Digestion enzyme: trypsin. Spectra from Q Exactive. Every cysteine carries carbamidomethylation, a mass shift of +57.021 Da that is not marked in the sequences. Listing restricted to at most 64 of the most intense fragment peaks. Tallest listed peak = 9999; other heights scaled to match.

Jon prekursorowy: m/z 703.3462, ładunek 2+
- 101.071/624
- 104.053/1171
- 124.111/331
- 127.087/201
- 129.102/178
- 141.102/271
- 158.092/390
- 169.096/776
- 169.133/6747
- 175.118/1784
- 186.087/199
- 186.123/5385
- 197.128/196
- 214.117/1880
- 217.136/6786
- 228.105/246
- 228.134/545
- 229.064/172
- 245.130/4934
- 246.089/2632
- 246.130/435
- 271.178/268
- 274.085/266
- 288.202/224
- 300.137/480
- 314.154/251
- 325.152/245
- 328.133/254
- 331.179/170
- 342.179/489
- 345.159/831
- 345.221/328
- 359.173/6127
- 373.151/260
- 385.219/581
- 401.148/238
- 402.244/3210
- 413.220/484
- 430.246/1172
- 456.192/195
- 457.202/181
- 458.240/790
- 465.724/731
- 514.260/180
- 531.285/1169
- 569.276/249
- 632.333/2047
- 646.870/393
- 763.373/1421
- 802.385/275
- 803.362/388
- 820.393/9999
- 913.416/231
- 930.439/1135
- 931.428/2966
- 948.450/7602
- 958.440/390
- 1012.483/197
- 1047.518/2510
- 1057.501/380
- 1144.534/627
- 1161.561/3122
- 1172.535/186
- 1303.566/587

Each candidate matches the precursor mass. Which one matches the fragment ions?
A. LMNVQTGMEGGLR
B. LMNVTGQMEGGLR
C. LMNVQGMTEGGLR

Candidate C, LMNVQGMTEGGLR.

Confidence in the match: very strong, 99%
Marked peaks:
* 175.118 = y1 +R
* 288.202 = y2 +L
* 345.221 = y3 +G
* 402.244 = y4 +G
* 531.285 = y5 +E
* 632.333 = y6 +T
* 763.373 = y7 +M
* 820.393 = y8 +G
* 948.450 = y9 +Q
* 1047.518 = y10 +V
* 1161.561 = y11 +N
* 245.130 = b2 +LM
* 359.173 = b3 +N
* 458.240 = b4 +V
* 158.092 = y1-NH3
* 271.178 = y2-NH3
* 385.219 = y4-NH3
* 514.260 = y5-NH3
* 802.385 = y8-H2O
* 803.362 = y8-NH3
* 930.439 = y9-H2O
* 931.428 = y9-NH3
* 465.724 = y9-H2O++
* 1144.534 = y11-NH3
* 569.276 = b5-NH3
* 217.136 = a2
* 331.179 = a3
* 430.246 = a4
* 186.087 = int(QG)
* 186.123 = int(NV-CO)
* 214.117 = int(NV)
* 228.134 = int(VQ)
* 246.089 = int(MN)
* 345.159 = int(MNV)
* 101.071 = Imm-Q
* 104.053 = Imm-M